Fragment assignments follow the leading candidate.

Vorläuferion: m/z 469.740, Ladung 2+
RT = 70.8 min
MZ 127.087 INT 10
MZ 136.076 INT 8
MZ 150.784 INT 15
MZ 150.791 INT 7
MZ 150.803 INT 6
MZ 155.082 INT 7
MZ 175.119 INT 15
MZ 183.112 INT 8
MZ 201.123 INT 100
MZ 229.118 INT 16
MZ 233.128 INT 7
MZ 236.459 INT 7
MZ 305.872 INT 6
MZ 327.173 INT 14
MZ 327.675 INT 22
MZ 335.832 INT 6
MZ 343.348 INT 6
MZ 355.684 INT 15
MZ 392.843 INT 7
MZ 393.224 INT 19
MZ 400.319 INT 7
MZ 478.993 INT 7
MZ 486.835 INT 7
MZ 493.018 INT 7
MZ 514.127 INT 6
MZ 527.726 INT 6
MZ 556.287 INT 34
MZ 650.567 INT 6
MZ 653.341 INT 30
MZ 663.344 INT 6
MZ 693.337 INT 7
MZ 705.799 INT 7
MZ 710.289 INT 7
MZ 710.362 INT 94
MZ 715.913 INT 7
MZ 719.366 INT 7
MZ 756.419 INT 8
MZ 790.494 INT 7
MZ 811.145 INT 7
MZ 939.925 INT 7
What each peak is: 201.12: a2, 710.36: y6, 556.29: y4, 653.34: y5, 393.22: y3, 229.12: b2, 175.12: y1, 355.68: y6^2, 327.17: y5^2, 127.09: GP-CO internal, 136.08: imm. Y, 155.08: GP internal
Assignment: DLGPYFAR (secure, 99%)
Modified residues: none | Share of listed intensity explained: 63% | Bonds covered: 5 of 7 | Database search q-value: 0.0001 | Taxon: Chlamydomonas reinhardtii | Precursor neutral mass: 937.465 Da | Residues whose order the peaks leave open: D1-L2, F6-A7

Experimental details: The sample was prepared from Chlamydomonas reinhardtii. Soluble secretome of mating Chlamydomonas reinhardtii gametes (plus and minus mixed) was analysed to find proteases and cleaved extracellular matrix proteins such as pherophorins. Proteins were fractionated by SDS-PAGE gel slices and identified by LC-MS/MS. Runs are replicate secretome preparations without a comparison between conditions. enzyme=trypsin. The experiment used Orbitrap Fusion as its mass spectrometer.